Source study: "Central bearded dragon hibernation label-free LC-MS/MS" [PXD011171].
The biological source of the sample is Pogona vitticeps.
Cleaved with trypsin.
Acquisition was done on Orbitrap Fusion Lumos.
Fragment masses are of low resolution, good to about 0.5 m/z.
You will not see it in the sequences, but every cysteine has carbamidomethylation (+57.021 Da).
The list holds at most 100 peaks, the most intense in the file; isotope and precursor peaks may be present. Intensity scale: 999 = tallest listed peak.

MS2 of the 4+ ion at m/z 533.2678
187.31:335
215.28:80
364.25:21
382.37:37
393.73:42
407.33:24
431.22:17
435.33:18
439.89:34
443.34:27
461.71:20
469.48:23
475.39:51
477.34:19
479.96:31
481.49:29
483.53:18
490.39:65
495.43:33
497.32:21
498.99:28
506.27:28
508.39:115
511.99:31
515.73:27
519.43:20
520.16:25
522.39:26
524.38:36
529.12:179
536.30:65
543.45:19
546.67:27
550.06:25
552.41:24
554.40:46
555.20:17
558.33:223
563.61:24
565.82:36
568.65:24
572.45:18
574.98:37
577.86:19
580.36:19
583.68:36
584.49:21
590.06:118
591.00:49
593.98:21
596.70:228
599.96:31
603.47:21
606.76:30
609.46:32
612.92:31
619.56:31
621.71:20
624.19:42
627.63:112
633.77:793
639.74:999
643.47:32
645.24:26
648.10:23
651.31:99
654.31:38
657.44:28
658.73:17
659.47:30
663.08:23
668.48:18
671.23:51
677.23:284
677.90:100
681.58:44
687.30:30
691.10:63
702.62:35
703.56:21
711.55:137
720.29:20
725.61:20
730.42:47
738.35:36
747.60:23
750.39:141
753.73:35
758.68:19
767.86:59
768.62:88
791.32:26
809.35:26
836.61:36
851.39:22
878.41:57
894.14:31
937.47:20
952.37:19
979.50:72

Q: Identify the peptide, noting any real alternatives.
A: TLEDHLNEAKTKVDEMTR - near certain, 99%

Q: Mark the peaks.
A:
m/z 639.74: y(16)³⁺
m/z 187.31: a(2)
m/z 677.23: y(17)³⁺
m/z 596.70: y(15)³⁺
m/z 558.33: y(14)³⁺
m/z 529.12: p-H2O⁴⁺
m/z 750.39: y(6)
m/z 711.55: y(12)²⁺
m/z 590.06: y(10)²⁺
m/z 651.31: y(5)
m/z 979.50: y(8)
m/z 536.30: y(4)
m/z 878.41: y(7)
m/z 407.33: y(3)

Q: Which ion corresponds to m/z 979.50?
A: m/z 979.50 is due to y(8), that is, the last 8 residues (TKVDEMTR), charge 1+.

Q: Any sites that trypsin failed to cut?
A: Missed cleavage count: 2; located after K10 and K12.